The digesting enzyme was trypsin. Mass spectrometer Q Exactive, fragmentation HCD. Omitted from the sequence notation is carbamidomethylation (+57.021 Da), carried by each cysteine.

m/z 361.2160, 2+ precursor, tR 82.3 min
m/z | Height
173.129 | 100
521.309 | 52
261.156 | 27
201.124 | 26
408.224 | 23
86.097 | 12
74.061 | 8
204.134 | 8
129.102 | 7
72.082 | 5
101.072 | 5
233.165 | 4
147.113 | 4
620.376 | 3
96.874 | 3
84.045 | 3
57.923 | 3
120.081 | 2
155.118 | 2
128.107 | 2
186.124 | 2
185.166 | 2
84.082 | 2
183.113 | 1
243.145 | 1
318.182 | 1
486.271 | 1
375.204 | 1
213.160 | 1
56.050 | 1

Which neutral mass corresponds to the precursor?
720.417 Da. Working: subtract the proton mass 1.00728 from the m/z, then multiply by 2.

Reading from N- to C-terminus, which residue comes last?
Lysine, symbol K.

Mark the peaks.
173.129 [a2] | 521.309 [y5] | 261.156 [y3] | 201.124 [b2] | 408.224 [y4] | 86.097 [imm(L/I)] | 74.061 [a1] | 204.134 [y2] | 129.102 [y1-H2O] | 72.082 [imm(V)] | 147.113 [y1] | 620.376 [y6] | 120.081 [imm(F)] | 186.124 [y2-H2O] | 185.166 [internal-VI-CO] | 84.082 [imm(K-NH3)] | 183.113 [b2-H2O] | 243.145 [y3-H2O] | 318.182 [internal-IFG] | 375.204 [internal-IFGG] | 213.160 [internal-VI]

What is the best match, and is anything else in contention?
TVIFGGK (confidence 99%)

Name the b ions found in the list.
b2.

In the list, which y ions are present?
y1, y2, y3, y4, y5 and y6.